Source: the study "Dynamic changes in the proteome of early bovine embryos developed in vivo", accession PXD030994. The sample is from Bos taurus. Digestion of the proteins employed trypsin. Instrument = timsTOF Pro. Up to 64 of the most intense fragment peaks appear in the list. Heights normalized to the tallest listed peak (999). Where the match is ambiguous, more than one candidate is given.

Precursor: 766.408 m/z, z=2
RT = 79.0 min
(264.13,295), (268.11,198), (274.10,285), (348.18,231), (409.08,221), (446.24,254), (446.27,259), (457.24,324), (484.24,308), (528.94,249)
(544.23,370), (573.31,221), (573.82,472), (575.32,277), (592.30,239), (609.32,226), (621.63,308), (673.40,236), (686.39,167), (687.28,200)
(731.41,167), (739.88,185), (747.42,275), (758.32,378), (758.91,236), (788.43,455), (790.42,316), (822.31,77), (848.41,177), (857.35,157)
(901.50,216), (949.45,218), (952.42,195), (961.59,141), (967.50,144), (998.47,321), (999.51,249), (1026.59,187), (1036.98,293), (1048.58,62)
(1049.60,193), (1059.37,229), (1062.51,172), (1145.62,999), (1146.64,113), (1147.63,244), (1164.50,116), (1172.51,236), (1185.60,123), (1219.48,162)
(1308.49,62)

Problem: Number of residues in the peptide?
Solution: Length: 14 residues.

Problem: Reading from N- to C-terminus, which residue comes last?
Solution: Arginine, R.

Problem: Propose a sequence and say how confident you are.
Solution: SADLPFLDVQVTAR
Match probability: 99%

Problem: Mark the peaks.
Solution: 1145.62 (y10) | 788.43 (y7) | 484.24 (b5) | 274.10 (b3) | 446.27 (y4) | 673.40 (y6) | 573.31 (y10^2) | 901.50 (y8) | 1185.60 (b11) | 1048.58 (y9)

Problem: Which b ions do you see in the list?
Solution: b3, b5 and b11.

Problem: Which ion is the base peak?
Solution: m/z 1145.62 is due to y10, that is, the last 10 residues (PFLDVQVTAR), charge 1+.

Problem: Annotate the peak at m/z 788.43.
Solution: The peak at m/z 788.43 belongs to y7, i.e. the last 7 residues (DVQVTAR), charge 1+.